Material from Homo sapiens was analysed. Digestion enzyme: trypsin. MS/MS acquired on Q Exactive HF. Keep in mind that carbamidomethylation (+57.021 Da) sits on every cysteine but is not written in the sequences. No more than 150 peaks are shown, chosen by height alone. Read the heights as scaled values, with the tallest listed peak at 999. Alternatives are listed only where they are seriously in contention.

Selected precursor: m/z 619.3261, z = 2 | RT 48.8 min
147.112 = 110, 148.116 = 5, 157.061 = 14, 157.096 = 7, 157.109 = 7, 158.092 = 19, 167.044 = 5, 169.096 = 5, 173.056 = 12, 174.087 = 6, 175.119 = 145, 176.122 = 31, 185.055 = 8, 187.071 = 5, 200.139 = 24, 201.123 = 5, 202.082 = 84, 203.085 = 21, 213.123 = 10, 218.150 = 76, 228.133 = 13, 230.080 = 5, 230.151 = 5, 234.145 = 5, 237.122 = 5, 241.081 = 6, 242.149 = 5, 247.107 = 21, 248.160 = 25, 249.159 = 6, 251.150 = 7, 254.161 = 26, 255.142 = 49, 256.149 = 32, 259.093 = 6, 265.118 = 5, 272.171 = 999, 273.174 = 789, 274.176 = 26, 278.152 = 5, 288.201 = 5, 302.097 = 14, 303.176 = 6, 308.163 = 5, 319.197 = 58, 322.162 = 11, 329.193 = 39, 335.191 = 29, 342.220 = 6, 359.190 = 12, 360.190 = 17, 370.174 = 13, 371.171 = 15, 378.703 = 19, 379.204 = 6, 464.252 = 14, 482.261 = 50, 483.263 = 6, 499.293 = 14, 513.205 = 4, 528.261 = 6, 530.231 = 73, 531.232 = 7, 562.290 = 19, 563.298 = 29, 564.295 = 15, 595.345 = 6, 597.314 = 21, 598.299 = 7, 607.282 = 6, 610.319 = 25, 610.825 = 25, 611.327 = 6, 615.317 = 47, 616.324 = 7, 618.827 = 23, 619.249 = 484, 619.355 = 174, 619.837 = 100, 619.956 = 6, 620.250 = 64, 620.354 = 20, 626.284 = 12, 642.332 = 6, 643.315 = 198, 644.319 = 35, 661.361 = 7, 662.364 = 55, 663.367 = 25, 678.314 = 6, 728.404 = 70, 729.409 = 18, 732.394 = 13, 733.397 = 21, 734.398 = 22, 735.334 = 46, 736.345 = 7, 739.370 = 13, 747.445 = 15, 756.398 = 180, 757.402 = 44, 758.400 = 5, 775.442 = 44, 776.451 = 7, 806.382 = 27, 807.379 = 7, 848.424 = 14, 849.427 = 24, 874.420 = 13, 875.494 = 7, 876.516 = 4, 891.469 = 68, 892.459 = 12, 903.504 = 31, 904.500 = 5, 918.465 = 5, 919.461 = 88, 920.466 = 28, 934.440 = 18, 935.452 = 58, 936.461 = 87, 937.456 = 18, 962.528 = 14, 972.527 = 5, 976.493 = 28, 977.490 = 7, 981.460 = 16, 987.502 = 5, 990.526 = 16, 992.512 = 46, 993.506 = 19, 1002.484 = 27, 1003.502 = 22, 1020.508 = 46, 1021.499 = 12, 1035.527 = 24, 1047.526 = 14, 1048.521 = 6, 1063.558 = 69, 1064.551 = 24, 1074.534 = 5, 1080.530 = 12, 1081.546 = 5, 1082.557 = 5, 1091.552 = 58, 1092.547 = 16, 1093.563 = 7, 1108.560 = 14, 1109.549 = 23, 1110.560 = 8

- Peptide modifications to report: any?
  No reportable modification.

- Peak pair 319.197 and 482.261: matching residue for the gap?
  Observed 163.064, residue mass 163.063, matched to tyrosine (Y).

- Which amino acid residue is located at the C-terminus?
  Lysine, symbol K.

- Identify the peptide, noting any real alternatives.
  RDGSNIIYTAK
Estimated confidence: probable

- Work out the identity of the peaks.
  [(643.315, "b6"), (756.398, "b7"), (147.112, "y1"), (919.461, "b8"), (218.150, "y2"), (530.231, "b5"), (728.404, "a7"), (1063.558, "a10"), (891.469, "a8"), (319.197, "y3"), (1091.552, "b10"), (482.261, "y4"), (615.317, "a6"), (1020.508, "b9"), (992.512, "a9"), (757.402, "b7 M+1"), (644.319, "b6 M+1"), (920.466, "b8 M+1"), (610.319, "p-H2O++"), (610.825, "p-H2O++ M+1"), (200.139, "y2-H2O"), (378.703, "b7++"), (729.409, "a7 M+1"), (1092.547, "b10 M+1"), (464.252, "y4-H2O"), (739.370, "b7-NH3"), (626.284, "b6-NH3"), (322.162, "b6++"), (616.324, "a6 M+1"), (531.232, "b5 M+1"), (379.204, "b7++ M+1"), (595.345, "y5"), (611.327, "p-H2O++ M+2"), (483.263, "y4 M+1"), (758.400, "b7 M+2"), (201.123, "y2-NH3"), (148.116, "y1 M+1"), (513.205, "b5-NH3")]

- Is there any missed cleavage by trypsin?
  The chain stayed uncut after R1, which makes 1.

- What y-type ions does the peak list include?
  y1, y2, y3, y4 and y5.